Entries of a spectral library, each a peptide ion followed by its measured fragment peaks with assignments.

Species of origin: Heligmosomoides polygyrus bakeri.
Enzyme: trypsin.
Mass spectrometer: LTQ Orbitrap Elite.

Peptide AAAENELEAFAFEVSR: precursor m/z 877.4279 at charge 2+
110.070;0.17
120.080;0.17 imm(F)
136.075;0.12
143.089;0.17
147.112;0.10
169.111;0.12
175.114;0.15
185.148;0.14
187.124;0.08
201.098;0.23
203.102;0.12
213.152;0.33
214.110;0.16
241.155;0.16
244.107;0.16
249.148;0.18
262.150;0.15 y2
277.144;0.14
315.143;0.15
343.158;0.10 b4
361.220;0.10 y3
440.178;0.15 b5-NH3
480.246;0.13
490.263;0.17 y4
541.226;0.10
551.272;0.18
557.255;0.08
569.222;0.20 b6-NH3
586.244;0.18 b6
588.270;0.17
597.276;0.09
607.318;0.10
622.323;0.18
637.332;0.21 y5
649.367;0.25
682.302;0.09 b7-NH3
699.326;0.08 b7
708.369;0.33 y6
729.840;0.08
735.406;0.11
768.846;0.21
811.371;0.10
849.446;0.28
854.937;1.00
859.411;0.08
863.397;0.11
867.929;0.13
926.473;0.67 y8
980.491;0.40
1017.493;0.11
1055.514;0.98 y9
1106.504;0.14
1161.575;0.12
1168.599;0.71 y10
1175.533;0.13
1193.539;0.17
1208.601;0.17
1292.598;0.17
1297.642;0.28 y11
1337.643;0.14
1411.697;0.39 y12
1512.753;0.25
1536.684;0.18
1611.817;0.10
Estimated confidence: 90%